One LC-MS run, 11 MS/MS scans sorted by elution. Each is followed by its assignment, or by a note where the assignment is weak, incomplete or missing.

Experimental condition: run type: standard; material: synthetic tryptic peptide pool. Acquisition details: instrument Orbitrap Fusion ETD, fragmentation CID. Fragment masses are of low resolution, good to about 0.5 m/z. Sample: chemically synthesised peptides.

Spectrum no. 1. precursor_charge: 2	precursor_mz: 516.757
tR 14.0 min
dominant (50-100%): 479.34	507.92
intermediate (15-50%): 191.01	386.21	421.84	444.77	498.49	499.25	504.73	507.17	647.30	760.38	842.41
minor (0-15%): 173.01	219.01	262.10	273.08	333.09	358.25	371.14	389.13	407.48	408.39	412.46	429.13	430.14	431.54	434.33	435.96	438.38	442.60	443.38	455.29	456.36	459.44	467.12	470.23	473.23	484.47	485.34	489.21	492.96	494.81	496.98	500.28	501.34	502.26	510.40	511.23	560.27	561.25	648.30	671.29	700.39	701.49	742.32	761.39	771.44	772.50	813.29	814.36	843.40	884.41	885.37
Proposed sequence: GSQLSARAADG (99%)
Ions assigned: 507.92 p-H2O²⁺; 479.34 b10²⁺ or y10-H2O²⁺; 842.41 b9; 647.30 y7; 760.38 y8; 421.84 b9²⁺; 191.01 y2; 386.21 b4; 444.77 y9²⁺; 489.21 y5; 843.40 b9 M+1; 560.27 y6; 771.44 b8; 473.23 b5; 700.39 b7; 273.08 b3; 648.30 y7 M+1; 358.25 a4; 333.09 y4; 772.50 b8 M+1; 561.25 y6 M+1; 761.39 y8 M+1; 701.49 b7 M+1; 262.10 y3; 455.29 b5-H2O; 173.01 y2-H2O; 742.32 y8-H2O

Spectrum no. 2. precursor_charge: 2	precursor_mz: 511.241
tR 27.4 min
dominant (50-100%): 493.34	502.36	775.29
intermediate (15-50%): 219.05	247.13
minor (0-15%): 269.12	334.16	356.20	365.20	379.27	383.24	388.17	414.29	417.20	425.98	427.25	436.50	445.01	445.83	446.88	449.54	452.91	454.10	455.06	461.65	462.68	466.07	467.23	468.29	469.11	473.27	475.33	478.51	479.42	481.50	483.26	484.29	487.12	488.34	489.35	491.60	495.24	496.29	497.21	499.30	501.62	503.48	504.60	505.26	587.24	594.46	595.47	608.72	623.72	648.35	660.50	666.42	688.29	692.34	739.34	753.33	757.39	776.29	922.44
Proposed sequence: VFSTC(cam)ASHL (90%)
Ions assigned: 502.36 p-H2O²⁺; 775.29 y7; 219.05 a2; 247.13 b2; 776.29 y7 M+1; 688.29 y6; 587.24 y5; 427.25 y4; 334.16 b3; 269.12 y2; 417.20 b4-H2O; 356.20 y3; 757.39 y7-H2O; 666.42 b6; 922.44 y8; 648.35 b6-H2O; 753.33 b7

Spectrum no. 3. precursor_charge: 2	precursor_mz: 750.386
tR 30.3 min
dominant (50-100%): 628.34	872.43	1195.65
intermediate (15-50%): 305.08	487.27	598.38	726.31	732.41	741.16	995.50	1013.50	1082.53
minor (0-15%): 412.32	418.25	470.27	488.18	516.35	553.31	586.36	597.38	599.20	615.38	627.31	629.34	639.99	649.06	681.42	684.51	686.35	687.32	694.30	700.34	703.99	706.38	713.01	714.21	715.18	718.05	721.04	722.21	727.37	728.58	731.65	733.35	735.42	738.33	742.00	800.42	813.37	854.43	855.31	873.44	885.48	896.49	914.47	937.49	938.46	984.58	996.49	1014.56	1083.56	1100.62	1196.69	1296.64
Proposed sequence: QTASQVEQPIITQG (85%)
Ions assigned: 628.34 y6; 872.43 b8; 1195.65 b11; 741.16 p-H2O²⁺; 598.38 b6-NH3; 1082.53 b10; 305.08 y3; 726.31 b7-H2O; 873.44 b8 M+1; 885.48 y8; 629.34 y6 M+1; 1196.69 b11 M+1; 615.38 b6; 738.33 y7-H2O; 1296.64 b12; 855.31 b8-NH3; 854.43 b8-H2O; 418.25 y4; 984.58 y9; 599.20 b6-NH3 M+1; 1083.56 b10 M+1; 516.35 b5; 597.38 b6-H2O

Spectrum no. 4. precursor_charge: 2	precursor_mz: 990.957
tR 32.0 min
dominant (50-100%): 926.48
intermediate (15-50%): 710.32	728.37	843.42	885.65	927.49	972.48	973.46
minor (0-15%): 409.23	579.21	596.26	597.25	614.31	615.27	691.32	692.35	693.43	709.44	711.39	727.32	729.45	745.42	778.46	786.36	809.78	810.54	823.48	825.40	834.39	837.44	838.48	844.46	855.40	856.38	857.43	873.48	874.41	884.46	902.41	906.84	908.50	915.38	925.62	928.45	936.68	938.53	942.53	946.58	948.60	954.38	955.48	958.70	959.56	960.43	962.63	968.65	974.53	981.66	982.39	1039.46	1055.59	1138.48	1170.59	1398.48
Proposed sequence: NKIEDGSVVLDSC(cam)EVSTE (90%)
Ions assigned: 926.48 y8; 927.49 y8 M+1; 843.42 b8; 727.32 b7-NH3; 942.53 b9; 1055.59 b10; 709.44 b13²⁺; 1039.46 y9; 825.40 b8-H2O; 844.46 b8 M+1; 1170.59 b11; 1138.48 y10

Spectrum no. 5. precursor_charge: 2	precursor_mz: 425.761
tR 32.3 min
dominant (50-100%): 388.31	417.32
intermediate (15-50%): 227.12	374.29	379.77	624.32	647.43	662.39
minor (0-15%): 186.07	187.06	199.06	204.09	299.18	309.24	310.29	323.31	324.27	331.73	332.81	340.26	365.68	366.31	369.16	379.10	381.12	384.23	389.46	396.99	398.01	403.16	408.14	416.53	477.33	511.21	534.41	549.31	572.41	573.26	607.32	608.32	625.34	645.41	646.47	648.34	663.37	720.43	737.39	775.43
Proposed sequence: ILIHGLQG (99%)
Ions assigned: 388.31 b7²⁺; 374.29 y4; 624.32 y6; 647.43 b6; 227.12 b2; 199.06 a2; 416.53 p-H2O²⁺; 204.09 y2; 607.32 y6-NH3; 477.33 b4; 625.34 y6 M+1; 737.39 y7; 186.07 y2-H2O; 648.34 b6 M+1; 511.21 y5; 720.43 y7-NH3; 608.32 y6-NH3 M+1; 775.43 b7

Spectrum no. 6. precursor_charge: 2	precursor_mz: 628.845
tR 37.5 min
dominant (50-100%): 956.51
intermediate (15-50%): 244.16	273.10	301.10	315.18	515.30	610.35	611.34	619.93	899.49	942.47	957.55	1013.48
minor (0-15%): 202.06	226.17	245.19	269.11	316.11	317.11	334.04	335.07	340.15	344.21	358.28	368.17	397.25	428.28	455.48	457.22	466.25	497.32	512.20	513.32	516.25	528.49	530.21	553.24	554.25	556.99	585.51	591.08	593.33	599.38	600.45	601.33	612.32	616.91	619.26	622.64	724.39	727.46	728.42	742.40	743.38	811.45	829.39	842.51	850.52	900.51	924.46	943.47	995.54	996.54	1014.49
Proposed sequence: SGGVGGDVLSLAPK (99%)
Ions assigned: 956.51 y10; 611.34 y6-NH3 or b8-H2O; 1013.48 b12; 619.93 p-H2O²⁺; 957.55 y10 M+1; 515.30 y5; 899.49 y9; 244.16 y2; 315.18 y3; 610.35 y6-H2O; 273.10 a4; 301.10 b4; 942.47 b11; 995.54 b12-H2O; 742.40 b9; 556.99 y12²⁺; 528.49 y11²⁺; 842.51 y8; 924.46 b11-H2O; 727.46 y7; 1014.49 b12 M+1; 900.51 y9 M+1; 530.21 b7; 340.15 b5-H2O; 724.39 b9-H2O; 428.28 y4; 202.06 b3; 943.47 b11 M+1; 512.20 b7-H2O; 397.25 b6-H2O; 358.28 b5; 829.39 b10; 728.42 y7 M+1; 811.45 b10-H2O; 996.54 b12-H2O M+1; 516.25 y5 M+1; 743.38 b9 M+1; 497.32 y5-H2O; 226.17 y2-H2O

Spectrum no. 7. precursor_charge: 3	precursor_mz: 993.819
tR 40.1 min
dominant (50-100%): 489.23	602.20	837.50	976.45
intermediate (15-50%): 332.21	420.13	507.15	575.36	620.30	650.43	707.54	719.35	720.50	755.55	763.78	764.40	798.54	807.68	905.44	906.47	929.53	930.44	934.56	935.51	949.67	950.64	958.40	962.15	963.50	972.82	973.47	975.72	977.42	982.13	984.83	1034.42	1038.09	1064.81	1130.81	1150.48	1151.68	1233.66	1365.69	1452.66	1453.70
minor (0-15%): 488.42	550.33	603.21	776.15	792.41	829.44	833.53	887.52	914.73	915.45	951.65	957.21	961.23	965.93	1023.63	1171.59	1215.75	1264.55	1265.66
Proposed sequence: ERLDYVEEHQN(deam)LSTNSETLGIEVFR (40%) or ERLDYVEEHQNLSTN(deam)SETLGIEVFR (35%) or ERLDYVEEHQ(deam)NLSTNSETLGIEVFR (15%)
The site of the modification is ambiguous.
Ions assigned for the leading candidate: 905.44 b7; 720.50 y6; 1233.66 y21²⁺; 1150.48 y10; 650.43 b10²⁺; 764.40 b12²⁺; 934.56 y8; 1130.81 b19²⁺; 755.55 b12-H2O²⁺; 1452.66 y13; 1038.09 y18²⁺; 1151.68 y10 M+1; 973.47 y17²⁺; 1365.69 y12; 1034.42 b8; 332.21 y5²⁺; 906.47 b7 M+1; 915.45 b15²⁺; 1023.63 b17²⁺; 1215.75 b21²⁺; 1171.59 b9; 550.33 y4; 887.52 b7-H2O; 1264.55 y11; 833.53 y7; 1265.66 y11 M+1

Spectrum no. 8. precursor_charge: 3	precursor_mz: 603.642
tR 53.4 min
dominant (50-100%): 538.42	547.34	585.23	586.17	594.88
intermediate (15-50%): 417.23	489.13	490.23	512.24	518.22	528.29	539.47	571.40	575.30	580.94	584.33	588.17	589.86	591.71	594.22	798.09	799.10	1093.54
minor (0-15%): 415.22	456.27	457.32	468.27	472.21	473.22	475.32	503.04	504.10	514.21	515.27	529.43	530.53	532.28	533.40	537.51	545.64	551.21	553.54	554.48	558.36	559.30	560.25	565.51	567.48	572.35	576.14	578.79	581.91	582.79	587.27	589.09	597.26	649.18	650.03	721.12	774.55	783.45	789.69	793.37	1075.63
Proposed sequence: LVDAIPALADELVM(ox)EHG (90%)
Ions assigned: 799.10 b15²⁺ or y15²⁺; 512.24 b5; 490.23 b10²⁺; 588.17 y5; 489.13 y4; 649.18 y12²⁺; 565.51 y10²⁺; 793.37 b8

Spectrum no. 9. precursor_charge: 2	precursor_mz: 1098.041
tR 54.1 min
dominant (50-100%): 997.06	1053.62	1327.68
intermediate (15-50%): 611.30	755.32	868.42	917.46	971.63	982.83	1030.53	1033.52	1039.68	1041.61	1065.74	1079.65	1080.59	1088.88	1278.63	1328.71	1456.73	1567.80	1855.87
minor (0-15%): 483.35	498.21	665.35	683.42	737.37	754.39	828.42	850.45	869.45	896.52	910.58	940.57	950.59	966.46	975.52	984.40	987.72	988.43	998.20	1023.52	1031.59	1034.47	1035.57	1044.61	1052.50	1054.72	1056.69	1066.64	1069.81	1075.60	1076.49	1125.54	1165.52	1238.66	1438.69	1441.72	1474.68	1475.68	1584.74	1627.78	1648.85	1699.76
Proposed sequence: IPGDLDQEPSLLYADLDHLA (90%)
Ions assigned: 1327.68 y12; 1053.62 b19²⁺; 997.06 b18²⁺; 1041.61 y19²⁺; 868.42 b8; 917.46 y8; 1328.71 y12 M+1; 1030.53 y9; 1567.80 y14-NH3; 1278.63 b12; 1855.87 b17; 1088.88 p-H2O²⁺; 1456.73 y13; 611.30 b6; 1627.78 b15; 1165.52 b11; 754.39 y7; 1584.74 y14; 1441.72 b13; 850.45 b8-H2O or y15²⁺; 1699.76 y15; 1052.50 b10; 1125.54 y10-H2O; 869.45 b8 M+1; 1031.59 y9 M+1; 737.37 y7-NH3; 683.42 y6; 665.35 y6-H2O; 1438.69 y13-H2O

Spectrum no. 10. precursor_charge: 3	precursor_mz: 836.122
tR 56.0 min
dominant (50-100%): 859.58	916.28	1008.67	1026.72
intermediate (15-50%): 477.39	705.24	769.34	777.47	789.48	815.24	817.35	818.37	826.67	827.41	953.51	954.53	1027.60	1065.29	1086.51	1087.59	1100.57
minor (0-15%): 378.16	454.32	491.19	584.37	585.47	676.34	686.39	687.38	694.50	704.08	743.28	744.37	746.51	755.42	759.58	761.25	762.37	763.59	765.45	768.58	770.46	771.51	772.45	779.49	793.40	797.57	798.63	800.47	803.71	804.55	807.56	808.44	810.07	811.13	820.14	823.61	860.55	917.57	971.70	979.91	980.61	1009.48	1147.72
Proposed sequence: DDFLGQLPNGHVLFPLNLQLGAK (90%)
Ions assigned: 1008.67 y19²⁺; 916.28 y17²⁺; 859.58 y16²⁺; 953.51 y9; 777.47 b14²⁺; 1065.29 y20²⁺; 789.48 b7; 1100.57 y10; 954.53 y9 M+1; 477.39 y9²⁺; 704.08 b13²⁺; 979.91 y18²⁺; 378.16 b3; 491.19 b4; 743.28 y7; 676.34 b6

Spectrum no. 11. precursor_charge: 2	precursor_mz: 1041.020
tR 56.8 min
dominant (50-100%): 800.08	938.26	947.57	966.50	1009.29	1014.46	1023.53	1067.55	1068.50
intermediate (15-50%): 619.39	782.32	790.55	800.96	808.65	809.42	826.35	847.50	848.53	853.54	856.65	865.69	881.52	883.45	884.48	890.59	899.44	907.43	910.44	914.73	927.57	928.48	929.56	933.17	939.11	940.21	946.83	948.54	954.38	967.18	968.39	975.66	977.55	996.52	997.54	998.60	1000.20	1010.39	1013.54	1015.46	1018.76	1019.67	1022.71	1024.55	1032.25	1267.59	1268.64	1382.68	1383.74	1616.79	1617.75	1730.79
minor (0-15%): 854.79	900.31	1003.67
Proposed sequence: ALGTAAHNM(ox)AISLDSFLYGL (99%)
Ions assigned: 1067.55 b11; 1014.46 y9; 1068.50 b11 M+1; 865.69 b17²⁺; 975.66 b19²⁺; 1032.25 p-H2O²⁺; 1267.59 b13; 1015.46 y9 M+1; 883.45 b9; 996.52 y9-H2O or y19-H2O²⁺; 1616.79 b16; 1268.64 b13 M+1; 1382.68 b14; 884.48 b9 M+1; 1617.75 b16 M+1; 954.38 b10; 927.57 y8